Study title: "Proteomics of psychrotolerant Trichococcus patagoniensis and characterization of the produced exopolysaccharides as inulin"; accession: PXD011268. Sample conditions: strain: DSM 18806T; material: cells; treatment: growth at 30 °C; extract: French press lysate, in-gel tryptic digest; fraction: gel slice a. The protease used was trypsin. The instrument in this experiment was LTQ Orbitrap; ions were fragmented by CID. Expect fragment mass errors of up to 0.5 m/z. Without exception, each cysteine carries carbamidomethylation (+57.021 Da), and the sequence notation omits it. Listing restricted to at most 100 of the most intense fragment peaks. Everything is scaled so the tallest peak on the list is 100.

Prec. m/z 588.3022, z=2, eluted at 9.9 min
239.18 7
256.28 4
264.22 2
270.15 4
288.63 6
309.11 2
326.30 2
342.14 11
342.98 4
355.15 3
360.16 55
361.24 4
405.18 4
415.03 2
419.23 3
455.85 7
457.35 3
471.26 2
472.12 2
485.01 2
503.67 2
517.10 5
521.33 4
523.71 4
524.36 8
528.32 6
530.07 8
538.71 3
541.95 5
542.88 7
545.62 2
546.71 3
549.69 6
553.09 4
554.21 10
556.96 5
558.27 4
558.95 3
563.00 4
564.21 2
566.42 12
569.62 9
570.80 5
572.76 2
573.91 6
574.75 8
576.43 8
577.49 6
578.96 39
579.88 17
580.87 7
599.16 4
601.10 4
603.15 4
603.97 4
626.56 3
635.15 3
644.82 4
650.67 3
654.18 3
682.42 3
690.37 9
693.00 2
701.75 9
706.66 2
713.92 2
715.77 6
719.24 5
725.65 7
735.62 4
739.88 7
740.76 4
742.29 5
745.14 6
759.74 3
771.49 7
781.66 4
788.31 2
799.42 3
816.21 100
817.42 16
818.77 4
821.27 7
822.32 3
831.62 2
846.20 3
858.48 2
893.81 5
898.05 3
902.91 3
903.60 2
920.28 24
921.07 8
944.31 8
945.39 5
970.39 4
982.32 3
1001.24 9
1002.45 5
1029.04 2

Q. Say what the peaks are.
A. 342.14 y3-H2O, 355.15 b3, 360.16 y3, 361.24 y3 iso1, 578.96 parent-H2O 2+, 690.37 y6, 816.21 b7, 821.27 y7, 822.32 y7 iso1, 920.28 y8, 944.31 b8, 945.39 b8 iso1, 1001.24 b9

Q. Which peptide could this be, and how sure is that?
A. VRVMTNDQGR (confidence 99%)

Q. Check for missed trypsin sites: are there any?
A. Missed after R2; count 1.

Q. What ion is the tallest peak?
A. At m/z 816.21: b7, corresponding to the first 7 residues (VRVMTND), charge 1+.